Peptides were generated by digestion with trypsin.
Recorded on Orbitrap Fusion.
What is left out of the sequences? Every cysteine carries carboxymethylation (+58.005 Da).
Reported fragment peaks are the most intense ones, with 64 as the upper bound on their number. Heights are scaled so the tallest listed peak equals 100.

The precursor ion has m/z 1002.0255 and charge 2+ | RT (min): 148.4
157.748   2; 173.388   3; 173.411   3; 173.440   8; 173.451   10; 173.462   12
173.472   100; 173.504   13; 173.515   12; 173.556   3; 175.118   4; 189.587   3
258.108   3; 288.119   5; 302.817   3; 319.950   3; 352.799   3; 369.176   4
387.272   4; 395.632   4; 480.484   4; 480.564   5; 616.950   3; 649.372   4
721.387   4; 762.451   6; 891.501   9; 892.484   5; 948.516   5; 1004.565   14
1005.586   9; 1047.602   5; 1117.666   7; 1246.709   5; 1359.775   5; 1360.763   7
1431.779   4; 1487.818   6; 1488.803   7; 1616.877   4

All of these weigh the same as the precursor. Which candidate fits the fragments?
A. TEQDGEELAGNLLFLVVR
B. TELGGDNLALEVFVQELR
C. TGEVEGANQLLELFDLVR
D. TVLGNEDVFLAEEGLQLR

The answer is C.

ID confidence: firm, 99%
Peak annotations:
y1 175.118
y3 387.272
y5 649.372
y6 762.451
y7 891.501
y8 1004.565
y9 1117.666
y11 1359.775
y13 1487.818
y14 1616.877
b3 288.119
b4-18 369.176
int(EGA) 258.108